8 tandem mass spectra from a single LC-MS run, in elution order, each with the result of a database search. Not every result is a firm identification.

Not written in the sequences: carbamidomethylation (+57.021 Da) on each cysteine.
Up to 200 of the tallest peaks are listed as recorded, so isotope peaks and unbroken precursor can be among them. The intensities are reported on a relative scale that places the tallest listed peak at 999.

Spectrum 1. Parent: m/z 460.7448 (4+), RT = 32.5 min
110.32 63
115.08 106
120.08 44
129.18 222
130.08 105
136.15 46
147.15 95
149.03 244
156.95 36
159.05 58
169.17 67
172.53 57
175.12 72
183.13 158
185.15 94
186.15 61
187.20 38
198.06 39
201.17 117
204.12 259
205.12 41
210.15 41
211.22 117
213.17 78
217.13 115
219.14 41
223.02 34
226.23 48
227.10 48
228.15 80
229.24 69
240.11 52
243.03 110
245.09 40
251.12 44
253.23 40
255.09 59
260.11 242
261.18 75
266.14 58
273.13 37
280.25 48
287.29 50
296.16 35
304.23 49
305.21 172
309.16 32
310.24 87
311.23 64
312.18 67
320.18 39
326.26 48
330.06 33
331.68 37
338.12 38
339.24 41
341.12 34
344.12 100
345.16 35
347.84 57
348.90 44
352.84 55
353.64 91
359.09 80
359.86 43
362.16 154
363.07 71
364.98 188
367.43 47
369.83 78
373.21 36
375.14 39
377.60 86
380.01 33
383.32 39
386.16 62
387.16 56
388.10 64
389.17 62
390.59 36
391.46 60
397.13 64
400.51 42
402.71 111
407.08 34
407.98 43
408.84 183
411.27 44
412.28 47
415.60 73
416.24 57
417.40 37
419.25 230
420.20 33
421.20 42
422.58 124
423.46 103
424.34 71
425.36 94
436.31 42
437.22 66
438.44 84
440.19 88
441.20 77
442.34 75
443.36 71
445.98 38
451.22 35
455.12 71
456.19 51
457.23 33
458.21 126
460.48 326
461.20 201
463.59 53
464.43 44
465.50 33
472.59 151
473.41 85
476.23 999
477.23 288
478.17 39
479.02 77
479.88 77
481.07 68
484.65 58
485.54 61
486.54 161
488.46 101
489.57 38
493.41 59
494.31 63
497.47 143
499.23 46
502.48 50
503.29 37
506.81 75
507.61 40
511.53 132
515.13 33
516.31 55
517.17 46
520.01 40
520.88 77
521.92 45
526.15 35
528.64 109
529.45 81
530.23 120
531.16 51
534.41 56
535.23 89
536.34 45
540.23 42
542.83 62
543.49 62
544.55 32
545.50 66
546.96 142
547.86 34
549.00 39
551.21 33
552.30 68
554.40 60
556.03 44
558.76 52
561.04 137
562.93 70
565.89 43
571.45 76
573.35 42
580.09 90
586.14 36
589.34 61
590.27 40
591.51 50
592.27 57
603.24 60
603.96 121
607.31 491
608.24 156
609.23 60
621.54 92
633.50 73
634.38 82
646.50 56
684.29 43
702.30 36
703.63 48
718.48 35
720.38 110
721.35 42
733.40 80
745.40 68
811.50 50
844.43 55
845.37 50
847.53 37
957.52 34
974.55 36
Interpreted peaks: {"147.15": "y1", "204.12": "y2", "305.21": "y3", "362.16": "y4", "419.25": "y5", "476.23": "y6", "607.31": "y7", "720.38": "y8", "260.11": "b2", "511.53": "b9++", "561.04": "b10++", "420.20": "y5 isotope", "477.23": "y6 isotope", "608.24": "y7 isotope", "721.35": "y8 isotope"}
Suggested sequence: MQQTGHKPIVLMGGGTGK [high]
Molecular formula: C78H134N24O23S2
Precursor mass error: +0.3 ppm
Explained intensity: 22%
Neutral mass: 1838.950 Da

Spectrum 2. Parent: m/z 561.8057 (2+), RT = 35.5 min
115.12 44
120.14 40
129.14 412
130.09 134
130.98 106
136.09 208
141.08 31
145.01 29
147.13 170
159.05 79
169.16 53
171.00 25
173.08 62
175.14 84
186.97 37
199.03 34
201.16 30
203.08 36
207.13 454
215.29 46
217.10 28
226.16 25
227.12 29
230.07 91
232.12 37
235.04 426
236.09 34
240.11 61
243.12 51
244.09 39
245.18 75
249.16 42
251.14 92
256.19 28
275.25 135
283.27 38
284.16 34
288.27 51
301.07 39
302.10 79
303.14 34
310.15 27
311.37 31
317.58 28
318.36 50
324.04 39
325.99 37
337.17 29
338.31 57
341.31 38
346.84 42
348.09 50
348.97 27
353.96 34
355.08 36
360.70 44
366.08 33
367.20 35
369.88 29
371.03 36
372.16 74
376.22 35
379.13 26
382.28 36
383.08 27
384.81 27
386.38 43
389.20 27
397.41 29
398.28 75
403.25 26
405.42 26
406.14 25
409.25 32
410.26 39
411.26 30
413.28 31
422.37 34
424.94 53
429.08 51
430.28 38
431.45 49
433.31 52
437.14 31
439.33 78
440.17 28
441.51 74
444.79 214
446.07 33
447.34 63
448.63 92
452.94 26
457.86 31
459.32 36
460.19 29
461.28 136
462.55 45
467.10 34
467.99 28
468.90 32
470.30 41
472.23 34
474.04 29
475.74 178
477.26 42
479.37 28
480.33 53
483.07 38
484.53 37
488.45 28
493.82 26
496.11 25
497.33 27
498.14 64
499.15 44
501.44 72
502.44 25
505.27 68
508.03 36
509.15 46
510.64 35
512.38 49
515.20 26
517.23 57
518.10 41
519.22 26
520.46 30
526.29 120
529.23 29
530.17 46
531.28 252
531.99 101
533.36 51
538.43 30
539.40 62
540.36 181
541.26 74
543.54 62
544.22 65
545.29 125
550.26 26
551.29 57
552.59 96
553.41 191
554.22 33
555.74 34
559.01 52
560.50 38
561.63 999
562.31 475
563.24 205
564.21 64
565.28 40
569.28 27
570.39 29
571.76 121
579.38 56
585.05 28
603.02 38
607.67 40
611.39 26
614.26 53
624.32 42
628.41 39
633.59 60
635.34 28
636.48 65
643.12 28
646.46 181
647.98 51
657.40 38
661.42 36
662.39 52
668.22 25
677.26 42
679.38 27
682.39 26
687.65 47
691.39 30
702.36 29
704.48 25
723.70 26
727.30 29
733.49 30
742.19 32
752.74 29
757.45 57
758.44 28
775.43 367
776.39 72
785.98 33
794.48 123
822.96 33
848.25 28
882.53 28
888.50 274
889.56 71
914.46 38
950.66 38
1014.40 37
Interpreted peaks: {"147.13": "y1", "275.25": "y2", "646.46": "y5", "775.43": "y6", "888.50": "y7", "444.79": "y7++", "235.04": "b2", "477.26": "b4", "129.14": "y1-H2O", "628.41": "y5-H2O", "757.45": "y6-H2O", "217.10": "b2-H2O", "207.13": "a2", "136.09": "immonium Y", "776.39": "y6 isotope", "889.56": "y7 isotope"}
Suggested sequence: AYIEELEKK [fairly high]
Molecular formula: C51H83N11O17
Precursor mass error: +0.0 ppm
Explained intensity: 23%
Neutral mass: 1121.597 Da

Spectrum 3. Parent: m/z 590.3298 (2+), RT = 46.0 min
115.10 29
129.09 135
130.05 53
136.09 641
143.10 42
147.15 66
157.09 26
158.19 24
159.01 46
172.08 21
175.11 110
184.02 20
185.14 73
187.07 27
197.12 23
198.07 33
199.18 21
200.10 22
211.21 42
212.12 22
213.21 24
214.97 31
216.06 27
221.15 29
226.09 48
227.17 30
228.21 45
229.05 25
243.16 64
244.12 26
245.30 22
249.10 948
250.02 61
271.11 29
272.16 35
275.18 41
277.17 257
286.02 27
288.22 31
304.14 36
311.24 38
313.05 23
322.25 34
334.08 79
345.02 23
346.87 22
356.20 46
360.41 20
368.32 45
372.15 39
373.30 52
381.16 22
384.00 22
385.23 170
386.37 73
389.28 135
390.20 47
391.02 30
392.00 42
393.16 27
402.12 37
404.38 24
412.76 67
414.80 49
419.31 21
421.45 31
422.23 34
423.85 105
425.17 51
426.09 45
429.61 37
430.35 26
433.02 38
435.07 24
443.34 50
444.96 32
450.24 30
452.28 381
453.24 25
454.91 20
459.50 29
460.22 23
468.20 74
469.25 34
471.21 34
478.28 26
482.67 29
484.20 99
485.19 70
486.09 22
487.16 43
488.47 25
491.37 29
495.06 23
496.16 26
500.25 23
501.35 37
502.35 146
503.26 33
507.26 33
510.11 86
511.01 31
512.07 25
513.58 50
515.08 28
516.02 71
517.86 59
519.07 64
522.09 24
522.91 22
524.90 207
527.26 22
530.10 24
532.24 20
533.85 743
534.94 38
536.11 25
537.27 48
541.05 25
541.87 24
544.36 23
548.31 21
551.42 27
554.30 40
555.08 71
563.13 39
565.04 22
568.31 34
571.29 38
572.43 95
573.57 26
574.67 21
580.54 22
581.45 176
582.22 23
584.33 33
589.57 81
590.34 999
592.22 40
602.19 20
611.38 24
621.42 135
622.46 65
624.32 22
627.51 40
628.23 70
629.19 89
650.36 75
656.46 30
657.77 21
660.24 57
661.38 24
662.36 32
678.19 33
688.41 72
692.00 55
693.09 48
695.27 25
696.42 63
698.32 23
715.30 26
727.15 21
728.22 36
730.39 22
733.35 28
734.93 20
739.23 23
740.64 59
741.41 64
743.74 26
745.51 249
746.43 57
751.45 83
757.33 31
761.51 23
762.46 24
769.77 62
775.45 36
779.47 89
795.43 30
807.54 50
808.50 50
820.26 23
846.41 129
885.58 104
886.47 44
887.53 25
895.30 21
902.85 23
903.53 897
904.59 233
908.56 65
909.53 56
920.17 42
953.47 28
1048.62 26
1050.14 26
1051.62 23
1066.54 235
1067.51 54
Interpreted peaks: {"147.15": "y1", "275.18": "y2", "389.28": "y3", "502.35": "y4", "688.41": "y5", "745.51": "y6", "846.41": "y7", "423.85": "y7++", "903.53": "y8", "452.28": "y8++", "1066.54": "y9", "533.85": "y9++", "277.17": "b2", "334.08": "b3", "129.09": "y1-H2O", "885.58": "y8-H2O", "524.90": "y9-H2O++", "249.10": "a2", "581.45": "parent-H2O++", "136.09": "immonium Y", "390.20": "y3 isotope", "503.26": "y4 isotope", "746.43": "y6 isotope", "904.59": "y8 isotope", "1067.51": "y9 isotope"}
Suggested sequence: IYGTGWLNKK [high]
Molecular formula: C56H86N14O14
Precursor mass error: +0.2 ppm
Explained intensity: 44%
Neutral mass: 1178.645 Da

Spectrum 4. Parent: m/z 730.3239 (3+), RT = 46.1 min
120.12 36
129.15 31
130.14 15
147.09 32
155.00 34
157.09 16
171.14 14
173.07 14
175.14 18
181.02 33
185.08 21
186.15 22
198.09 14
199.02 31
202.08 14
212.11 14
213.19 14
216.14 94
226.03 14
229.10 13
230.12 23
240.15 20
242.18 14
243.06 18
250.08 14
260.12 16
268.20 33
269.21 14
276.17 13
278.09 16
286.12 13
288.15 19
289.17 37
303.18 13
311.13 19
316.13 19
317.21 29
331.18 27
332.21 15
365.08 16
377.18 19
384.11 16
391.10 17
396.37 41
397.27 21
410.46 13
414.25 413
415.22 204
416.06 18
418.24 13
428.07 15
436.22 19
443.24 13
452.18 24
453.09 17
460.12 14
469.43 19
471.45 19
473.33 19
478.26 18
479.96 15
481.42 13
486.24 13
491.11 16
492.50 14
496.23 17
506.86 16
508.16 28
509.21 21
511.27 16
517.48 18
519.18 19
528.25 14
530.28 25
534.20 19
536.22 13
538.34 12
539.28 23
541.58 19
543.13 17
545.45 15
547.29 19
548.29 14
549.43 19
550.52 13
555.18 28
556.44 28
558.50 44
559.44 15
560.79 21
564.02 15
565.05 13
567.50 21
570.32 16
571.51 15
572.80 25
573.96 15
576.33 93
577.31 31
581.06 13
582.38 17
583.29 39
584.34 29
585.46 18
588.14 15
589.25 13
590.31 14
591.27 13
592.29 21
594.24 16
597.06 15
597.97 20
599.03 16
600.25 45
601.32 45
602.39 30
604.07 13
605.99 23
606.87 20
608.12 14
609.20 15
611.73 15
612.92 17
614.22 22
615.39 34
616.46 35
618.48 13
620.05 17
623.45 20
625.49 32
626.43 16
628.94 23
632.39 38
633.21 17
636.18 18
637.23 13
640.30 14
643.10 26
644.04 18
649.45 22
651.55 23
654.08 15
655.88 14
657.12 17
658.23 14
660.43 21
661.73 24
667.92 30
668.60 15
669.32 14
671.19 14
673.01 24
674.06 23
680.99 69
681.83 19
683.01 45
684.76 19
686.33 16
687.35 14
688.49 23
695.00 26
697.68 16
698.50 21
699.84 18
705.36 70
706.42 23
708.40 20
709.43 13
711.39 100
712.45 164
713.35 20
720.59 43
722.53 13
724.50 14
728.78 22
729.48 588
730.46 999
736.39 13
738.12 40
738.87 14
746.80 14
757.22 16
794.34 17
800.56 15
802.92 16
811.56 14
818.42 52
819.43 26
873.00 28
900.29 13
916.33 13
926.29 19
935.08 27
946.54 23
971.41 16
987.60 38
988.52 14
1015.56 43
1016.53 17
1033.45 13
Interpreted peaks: none made
Suggested sequence: none found
Neutral mass: 2187.950 Da

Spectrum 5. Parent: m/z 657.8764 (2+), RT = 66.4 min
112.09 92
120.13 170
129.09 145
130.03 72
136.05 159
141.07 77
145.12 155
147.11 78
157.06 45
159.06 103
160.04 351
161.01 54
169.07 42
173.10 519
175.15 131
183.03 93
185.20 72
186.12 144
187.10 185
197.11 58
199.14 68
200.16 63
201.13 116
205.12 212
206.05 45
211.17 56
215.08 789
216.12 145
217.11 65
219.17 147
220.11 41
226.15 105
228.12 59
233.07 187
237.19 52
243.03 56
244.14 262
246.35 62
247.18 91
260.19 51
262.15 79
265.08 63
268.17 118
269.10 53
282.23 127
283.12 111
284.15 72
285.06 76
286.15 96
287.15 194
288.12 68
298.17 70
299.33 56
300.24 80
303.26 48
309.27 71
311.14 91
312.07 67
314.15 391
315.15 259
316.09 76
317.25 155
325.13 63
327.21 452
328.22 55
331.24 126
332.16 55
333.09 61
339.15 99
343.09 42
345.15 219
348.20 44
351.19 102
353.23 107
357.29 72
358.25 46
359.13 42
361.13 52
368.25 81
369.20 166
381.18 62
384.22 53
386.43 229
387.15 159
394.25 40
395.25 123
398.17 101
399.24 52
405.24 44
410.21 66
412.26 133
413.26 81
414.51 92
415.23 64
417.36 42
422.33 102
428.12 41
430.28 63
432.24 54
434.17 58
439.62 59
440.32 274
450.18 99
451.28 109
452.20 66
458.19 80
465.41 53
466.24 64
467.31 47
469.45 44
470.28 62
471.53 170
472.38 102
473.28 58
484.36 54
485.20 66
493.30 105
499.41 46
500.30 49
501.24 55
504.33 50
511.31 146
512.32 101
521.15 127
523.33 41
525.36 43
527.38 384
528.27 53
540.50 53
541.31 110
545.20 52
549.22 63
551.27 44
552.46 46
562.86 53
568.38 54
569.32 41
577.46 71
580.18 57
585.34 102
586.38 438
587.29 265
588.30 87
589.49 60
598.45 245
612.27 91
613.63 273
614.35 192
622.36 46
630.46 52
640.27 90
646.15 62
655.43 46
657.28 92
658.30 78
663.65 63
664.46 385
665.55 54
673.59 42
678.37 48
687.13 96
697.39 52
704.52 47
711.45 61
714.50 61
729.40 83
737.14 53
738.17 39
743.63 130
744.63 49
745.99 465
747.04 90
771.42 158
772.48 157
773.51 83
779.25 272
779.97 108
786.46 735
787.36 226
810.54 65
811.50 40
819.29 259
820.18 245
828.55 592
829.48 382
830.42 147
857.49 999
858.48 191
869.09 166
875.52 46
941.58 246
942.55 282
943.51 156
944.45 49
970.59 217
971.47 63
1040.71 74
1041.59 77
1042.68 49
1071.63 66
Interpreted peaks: {"147.11": "y1", "317.25": "y3", "527.38": "y5", "598.45": "y6", "729.40": "y7", "786.46": "y8", "857.49": "y9", "970.59": "y10", "1071.63": "y11", "173.10": "b2", "244.14": "b3", "345.15": "b4", "458.19": "b5", "586.38": "b7", "129.09": "y1-H2O", "300.24": "y3-NH3", "412.26": "y4-H2O", "226.15": "b3-H2O", "327.21": "b4-H2O", "440.32": "b5-H2O", "511.31": "b6-H2O", "145.12": "a2", "528.27": "y5 isotope", "787.36": "y8 isotope", "858.48": "y9 isotope", "971.47": "y10 isotope"}
Suggested sequence: TAATIAGMAPIAVK [high]
Molecular formula: C58H103N15O17S
Precursor mass error: +0.4 ppm
Explained intensity: 26%
Neutral mass: 1313.738 Da

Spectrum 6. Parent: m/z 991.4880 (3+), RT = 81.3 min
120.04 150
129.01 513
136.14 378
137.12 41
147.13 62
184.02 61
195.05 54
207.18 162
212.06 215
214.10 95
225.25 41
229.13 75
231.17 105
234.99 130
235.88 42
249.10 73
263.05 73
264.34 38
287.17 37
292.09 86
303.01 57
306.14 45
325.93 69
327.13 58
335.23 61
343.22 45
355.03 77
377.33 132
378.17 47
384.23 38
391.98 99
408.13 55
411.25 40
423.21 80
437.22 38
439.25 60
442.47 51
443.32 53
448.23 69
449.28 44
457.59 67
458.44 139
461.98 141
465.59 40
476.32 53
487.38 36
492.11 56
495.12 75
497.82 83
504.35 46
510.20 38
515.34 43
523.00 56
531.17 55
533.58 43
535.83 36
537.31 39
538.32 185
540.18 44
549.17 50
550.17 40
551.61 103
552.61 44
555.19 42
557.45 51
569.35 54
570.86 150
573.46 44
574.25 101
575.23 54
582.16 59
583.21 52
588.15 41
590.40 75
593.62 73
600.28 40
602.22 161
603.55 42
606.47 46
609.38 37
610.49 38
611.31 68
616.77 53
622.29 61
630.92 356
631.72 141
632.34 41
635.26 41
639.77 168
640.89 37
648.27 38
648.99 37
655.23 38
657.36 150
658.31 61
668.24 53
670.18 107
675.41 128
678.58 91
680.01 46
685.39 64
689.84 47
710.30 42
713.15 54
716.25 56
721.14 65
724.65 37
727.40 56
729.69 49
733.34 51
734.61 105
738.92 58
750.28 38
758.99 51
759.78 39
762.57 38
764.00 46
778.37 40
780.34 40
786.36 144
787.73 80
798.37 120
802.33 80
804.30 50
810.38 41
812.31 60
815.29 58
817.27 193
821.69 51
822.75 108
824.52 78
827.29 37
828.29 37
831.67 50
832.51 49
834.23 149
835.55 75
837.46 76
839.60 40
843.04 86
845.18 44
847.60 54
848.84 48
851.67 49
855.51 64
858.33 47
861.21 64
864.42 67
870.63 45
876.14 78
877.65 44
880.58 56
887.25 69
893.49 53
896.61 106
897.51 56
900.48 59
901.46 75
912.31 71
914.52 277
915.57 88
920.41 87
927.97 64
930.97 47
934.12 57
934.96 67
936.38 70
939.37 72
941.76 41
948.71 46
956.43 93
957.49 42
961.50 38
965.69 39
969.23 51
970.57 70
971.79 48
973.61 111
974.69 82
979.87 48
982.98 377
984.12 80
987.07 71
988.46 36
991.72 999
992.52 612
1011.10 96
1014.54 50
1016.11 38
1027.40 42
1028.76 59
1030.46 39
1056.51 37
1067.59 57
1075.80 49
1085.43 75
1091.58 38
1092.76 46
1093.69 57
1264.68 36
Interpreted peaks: none made
Suggested sequence: no peptide assigned
Neutral mass: 2971.442 Da

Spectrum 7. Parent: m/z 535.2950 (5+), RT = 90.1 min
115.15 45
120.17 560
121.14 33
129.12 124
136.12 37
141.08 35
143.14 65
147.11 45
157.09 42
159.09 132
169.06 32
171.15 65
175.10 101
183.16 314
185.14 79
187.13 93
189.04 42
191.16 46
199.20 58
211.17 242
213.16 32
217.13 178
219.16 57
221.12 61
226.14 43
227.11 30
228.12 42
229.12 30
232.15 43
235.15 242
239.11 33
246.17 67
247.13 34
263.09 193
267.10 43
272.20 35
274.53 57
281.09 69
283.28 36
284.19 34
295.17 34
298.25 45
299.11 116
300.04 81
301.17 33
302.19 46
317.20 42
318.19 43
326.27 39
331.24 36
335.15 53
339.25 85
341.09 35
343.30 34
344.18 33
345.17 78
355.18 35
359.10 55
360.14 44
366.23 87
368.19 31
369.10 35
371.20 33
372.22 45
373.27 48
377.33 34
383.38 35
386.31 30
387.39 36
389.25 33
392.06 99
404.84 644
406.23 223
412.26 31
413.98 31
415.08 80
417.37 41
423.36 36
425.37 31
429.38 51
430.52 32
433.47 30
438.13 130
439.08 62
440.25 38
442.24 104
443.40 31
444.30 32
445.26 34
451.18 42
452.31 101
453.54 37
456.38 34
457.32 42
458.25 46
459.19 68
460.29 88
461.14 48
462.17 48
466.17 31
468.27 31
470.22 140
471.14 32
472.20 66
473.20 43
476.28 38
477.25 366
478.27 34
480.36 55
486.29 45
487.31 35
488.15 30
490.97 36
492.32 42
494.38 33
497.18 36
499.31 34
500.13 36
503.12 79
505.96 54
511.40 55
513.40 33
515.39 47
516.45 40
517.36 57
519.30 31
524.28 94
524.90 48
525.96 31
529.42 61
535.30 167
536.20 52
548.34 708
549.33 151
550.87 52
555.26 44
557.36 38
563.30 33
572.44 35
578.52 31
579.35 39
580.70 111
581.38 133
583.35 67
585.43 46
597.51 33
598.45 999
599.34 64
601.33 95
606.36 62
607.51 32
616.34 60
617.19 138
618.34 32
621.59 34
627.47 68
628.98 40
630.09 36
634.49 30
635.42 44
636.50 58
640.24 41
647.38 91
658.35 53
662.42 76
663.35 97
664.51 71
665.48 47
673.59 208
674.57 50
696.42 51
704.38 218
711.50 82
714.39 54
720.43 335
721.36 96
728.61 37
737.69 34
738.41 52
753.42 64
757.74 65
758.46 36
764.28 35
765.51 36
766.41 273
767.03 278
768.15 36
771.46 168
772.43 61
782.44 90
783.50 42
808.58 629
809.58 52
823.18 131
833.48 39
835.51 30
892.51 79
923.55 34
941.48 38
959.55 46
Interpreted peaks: {"175.10": "y1", "331.24": "y2", "444.30": "y3", "557.36": "y4", "460.29": "y7++", "524.28": "y8++", "673.59": "y11++", "766.41": "y13++", "823.18": "y14++", "267.10": "b2", "366.23": "b3", "392.06": "b7++ or y6++", "782.44": "y6 or b7", "120.17": "immonium F"}
Suggested sequence: EHVPATFFVIGENALQHPQLLRR [medium]
Neutral mass: 2671.439 Da

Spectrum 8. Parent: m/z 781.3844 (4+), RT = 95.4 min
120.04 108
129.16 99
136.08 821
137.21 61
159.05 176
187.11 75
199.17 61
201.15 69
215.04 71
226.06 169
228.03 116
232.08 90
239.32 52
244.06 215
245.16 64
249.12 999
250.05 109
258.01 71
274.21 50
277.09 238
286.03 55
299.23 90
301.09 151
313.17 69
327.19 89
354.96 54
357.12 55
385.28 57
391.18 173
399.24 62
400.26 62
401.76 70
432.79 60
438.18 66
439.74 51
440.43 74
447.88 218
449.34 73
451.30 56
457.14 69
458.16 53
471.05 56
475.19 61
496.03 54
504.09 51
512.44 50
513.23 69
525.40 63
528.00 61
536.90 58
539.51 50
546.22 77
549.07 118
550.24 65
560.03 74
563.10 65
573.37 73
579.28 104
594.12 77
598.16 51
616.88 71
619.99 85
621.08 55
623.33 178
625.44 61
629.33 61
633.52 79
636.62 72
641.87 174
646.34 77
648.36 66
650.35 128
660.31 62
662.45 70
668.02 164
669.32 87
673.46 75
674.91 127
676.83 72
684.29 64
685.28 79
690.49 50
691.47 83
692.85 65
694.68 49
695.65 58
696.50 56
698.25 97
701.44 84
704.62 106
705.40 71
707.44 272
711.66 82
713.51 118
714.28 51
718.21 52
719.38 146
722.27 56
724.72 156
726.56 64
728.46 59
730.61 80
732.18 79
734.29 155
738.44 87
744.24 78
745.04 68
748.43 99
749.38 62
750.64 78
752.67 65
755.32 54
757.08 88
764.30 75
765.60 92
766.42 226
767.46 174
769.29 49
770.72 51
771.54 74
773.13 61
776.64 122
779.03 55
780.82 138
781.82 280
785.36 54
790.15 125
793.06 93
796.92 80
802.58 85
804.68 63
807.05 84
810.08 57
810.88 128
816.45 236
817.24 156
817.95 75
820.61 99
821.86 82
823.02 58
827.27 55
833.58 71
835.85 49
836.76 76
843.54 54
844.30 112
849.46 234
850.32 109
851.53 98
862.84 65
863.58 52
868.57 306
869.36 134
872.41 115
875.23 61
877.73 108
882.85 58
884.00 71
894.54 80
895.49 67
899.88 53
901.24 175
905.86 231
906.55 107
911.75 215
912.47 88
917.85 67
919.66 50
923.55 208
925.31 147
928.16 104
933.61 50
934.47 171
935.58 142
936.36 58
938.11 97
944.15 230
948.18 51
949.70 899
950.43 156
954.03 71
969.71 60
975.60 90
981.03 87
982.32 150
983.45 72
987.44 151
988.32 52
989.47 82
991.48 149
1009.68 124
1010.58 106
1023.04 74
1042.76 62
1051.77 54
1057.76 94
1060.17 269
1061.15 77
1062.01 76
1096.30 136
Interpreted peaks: {"399.24": "y3", "513.23": "y4", "669.32": "y6", "766.42": "y7", "894.54": "y8", "1009.68": "y9", "877.73": "y16++", "1060.17": "y19++", "949.70": "y26+++", "277.09": "b2", "391.18": "b3", "1057.76": "b19++", "249.12": "a2", "868.57": "y24+++ or y16-H2O++", "991.48": "y18++ or y9-H2O", "136.08": "immonium Y", "159.05": "immonium W"}
Suggested sequence: YINEGVAWAHLDIAGMVWSDKPGVNHDK [high]
Molecular formula: C141H208N38O41S
Precursor mass error: +0.2 ppm
Explained intensity: 23%
Neutral mass: 3121.508 Da

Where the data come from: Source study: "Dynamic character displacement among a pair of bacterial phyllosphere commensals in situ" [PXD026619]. Species in the dataset: Rhizobium sp. Leaf68 and Sphingomonas sp. Leaf257. Two leaf commensal bacteria, Sphingomonas Leaf257 and Rhizobium Leaf68, were recovered from Arabidopsis phyllosphere after mono- or co-colonization and their proteomes compared. Growth on agar served as a reference to in planta conditions. The aim was to test whether co-occurrence shifts proteome allocation. Enzymatic digestion was performed using trypsin. Acquisition: HCD on Orbitrap Fusion. Fragment tolerance: 0.5 m/z.